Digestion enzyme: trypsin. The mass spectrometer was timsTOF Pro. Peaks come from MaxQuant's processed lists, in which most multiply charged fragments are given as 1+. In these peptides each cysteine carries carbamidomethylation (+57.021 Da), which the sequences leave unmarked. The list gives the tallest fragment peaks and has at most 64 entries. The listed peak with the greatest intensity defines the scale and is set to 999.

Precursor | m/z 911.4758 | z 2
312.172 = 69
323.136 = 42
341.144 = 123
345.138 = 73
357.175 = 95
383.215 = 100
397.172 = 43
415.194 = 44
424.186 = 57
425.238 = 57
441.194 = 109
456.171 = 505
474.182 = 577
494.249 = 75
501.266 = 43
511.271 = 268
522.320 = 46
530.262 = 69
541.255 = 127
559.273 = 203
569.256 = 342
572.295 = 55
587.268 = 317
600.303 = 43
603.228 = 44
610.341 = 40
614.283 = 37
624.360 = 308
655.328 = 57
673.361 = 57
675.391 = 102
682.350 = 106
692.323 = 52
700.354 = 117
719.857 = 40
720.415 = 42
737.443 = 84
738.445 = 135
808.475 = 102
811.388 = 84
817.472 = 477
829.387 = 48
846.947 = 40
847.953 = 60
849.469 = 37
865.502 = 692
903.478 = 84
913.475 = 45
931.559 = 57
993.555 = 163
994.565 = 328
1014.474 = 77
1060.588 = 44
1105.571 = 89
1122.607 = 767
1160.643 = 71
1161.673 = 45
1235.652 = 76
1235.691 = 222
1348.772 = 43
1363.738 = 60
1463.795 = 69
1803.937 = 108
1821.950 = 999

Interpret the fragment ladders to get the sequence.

With m/z 911.4758 and charge 2+, the precursor has a neutral mass of 1820.937 Da.

y series, C-terminal end first, starting from the mass of water plus a proton (19.018):
y2 312.172: +293.154 = possibly H + R (order not shown)
y3 383.215: +71.043 = A
y4 511.271: +128.056 = Q
y5 624.360: +113.089 = L/I
y6 737.443: +113.083 = L/I
y7 808.475: +71.032 = A
y8 865.502: +57.027 = G
y9 993.555: +128.053 = Q
y10 1122.607: +129.052 = E
y11 1235.691: +113.084 = L/I
y12 1348.772: +113.081 = L/I
y13 1463.795: +115.023 = D
Last y ion to whole peptide (MH+): 358.15 = an unread stretch

b-ion ladder, read starting at the N-terminus, from a single proton (1.007):
b ion 474.182: +473.175 = an unread stretch
b ion 587.268: +113.086 = L/I
b ion 700.354: +113.086 = L/I
b ion 829.387: +129.033 = E
b ion 1014.474: +185.087 = possibly A + N, or G + Q (order not shown)

Reading, N- to C-terminus: <gap 358.15>DLLEQGALLQA<gap 293.154> (unresolved stretches are given as masses). Read L as L or I.

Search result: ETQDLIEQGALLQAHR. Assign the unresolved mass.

- ETQ: calculated 358.149, observed 358.15
- HR: calculated 293.160, observed 293.154
Calculated mass 1820.938 Da; observed 1820.937 Da.

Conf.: confident, 99%
Peak labels: 312.17: y2; 383.22: y3; 511.27: y4; 624.36: y5; 737.44: y6; 808.48: y7; 865.50: y8; 993.56: y9; 1122.61: y10; 1235.69: y11; 1348.77: y12; 1463.80: y13; 846.95: y15^2; 474.18: b4; 587.27: b5; 700.35: b6; 829.39: b7; 1014.47: b9; 494.25: y4-17; 720.42: y6-17; 1105.57: y10-17; 341.14: b3-18; 456.17: b4-18; 569.26: b5-18; 682.35: b6-18; 811.39: b7-18; 559.27: a5; 1821.95: precursor; 345.14: internal-TQD; 357.18: internal-QDL